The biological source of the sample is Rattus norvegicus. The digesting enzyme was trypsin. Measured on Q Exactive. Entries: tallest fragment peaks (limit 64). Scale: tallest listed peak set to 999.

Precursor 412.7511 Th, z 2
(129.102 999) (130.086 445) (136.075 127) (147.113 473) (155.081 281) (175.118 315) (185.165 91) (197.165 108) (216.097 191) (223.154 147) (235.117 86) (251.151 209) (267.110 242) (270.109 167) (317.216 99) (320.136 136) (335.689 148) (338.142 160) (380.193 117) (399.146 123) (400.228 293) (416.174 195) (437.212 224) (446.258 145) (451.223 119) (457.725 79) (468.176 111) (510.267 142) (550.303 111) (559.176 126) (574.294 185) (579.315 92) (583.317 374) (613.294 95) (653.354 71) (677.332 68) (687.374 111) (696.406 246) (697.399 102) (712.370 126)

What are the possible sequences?
KLHEAVK
Match confidence: 0.99

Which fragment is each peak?
129.102: y1-H2O
130.086: y1-NH3
147.113: y1
317.216: y3
320.136: HEA-H2O internal
338.142: HEA internal
380.193: LHE internal
437.212: HEAV internal
446.258: y4
579.315: b5
583.317: y5
696.406: y6